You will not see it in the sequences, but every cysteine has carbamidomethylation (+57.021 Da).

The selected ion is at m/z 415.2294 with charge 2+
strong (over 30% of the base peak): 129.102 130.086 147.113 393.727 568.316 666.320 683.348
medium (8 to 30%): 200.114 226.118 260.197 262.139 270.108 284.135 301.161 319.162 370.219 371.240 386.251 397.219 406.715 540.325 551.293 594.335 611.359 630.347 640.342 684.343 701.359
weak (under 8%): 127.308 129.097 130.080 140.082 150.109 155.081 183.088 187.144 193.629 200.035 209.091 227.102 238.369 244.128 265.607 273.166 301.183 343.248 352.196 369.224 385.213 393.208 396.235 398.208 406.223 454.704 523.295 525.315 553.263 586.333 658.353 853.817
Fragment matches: y1 at 147.113 | y2 at 262.139 | y3 at 319.162 | y6 at 630.347 | b1 at 200.114 | b2 at 301.161 | b5 at 568.316 | b6 at 683.348 | y1-H2O at 129.102 | y1-NH3 at 130.086 | y2-H2O at 244.128 | y4-H2O at 398.208 | b2-NH3 at 284.135 | b3-H2O at 396.235 | b3-NH3 at 397.219 | b5-NH3 at 551.293 | b6-NH3 at 666.320 | a2 at 273.166 | a3 at 386.251 | a5 at 540.325 | p-H2O 2+ at 406.223 | p-NH3 2+ at 406.715 | internal PG at 155.081 | internal PGD at 270.108
Suggested sequence: [Carbamyl]-RTLPGDK
Conf.: good
PTMs: carbamylation on the N-terminus
Elemental formula: C34H60N12O12
Monoisotopic mass: 828.4454 Da
Error: -1.3 ppm
From protein: ATP-dependent 6-phosphofructokinase (LOC113496310, A0A7E5VSY2)
Position in protein: 480-486
Measured neutral mass: 828.444 Da
Order taken from the database: L3-P4

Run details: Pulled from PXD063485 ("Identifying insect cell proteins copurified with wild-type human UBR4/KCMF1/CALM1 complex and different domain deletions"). Sampled organism(s): Trichoplusia ni. Sample conditions: strain: High Five cells; material: purified recombinant human UBR4/KCMF1/CALM1 complex with copurified insect proteins; extract: HisTrap affinity and size-exclusion purification. The proteins underwent trypsin digestion. Peptides were fragmented with HCD and the spectra were recorded on Orbitrap Exploris 480.